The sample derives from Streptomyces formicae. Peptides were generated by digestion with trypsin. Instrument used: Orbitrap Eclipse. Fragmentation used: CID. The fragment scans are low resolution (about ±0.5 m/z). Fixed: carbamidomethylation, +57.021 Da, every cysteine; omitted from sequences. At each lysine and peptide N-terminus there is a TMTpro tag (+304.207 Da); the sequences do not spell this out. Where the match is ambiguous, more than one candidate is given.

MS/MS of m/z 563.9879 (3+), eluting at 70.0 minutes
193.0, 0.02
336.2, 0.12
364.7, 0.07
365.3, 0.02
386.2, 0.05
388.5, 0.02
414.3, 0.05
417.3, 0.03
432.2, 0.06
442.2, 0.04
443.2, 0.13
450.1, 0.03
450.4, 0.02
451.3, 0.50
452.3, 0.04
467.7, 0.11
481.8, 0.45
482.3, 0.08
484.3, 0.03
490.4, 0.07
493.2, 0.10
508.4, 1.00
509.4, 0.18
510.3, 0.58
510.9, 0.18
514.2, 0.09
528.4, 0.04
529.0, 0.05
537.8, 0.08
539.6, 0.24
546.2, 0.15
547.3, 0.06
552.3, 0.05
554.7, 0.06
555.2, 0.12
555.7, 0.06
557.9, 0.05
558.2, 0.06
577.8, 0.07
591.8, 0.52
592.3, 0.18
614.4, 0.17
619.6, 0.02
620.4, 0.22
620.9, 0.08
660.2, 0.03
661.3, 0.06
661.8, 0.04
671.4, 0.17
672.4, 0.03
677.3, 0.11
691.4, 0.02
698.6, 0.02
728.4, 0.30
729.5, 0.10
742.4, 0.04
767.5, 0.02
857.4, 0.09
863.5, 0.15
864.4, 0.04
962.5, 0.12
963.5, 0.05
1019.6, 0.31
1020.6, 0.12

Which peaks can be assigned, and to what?
| m/z | ion |
|---|---|
| 451.3 | y1 +K |
| 508.4 | y2 +G |
| 671.4 | y3 +Y |
| 336.2 | y3++ |
| 728.4 | y4 +G |
| 364.7 | y4++ |
| 414.3 | y5++ +V |
| 691.4 | b3 +LIC |
| 863.5 | b5 +GD |
| 962.5 | b6 +V |
| 481.8 | b6++ |
| 1019.6 | b7 +G |
| 510.3 | b7++ |
| 591.8 | b8++ +Y |
| 620.4 | b9++ +G |
| 490.4 | y2-H2O |
| 452.3 | y1 M+1 |
| 509.4 | y2 M+1 |
| 672.4 | y3 M+1 |
| 729.5 | y4 M+1 |
| 864.4 | b5 M+1 |
| 963.5 | b6 M+1 |
| 1020.6 | b7 M+1 |

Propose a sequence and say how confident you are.
LICGDVGYGK
Probability: 99%

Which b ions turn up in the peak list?
b3, b5, b6, b7, b8 and b9.

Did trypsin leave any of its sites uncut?
Zero missed sites.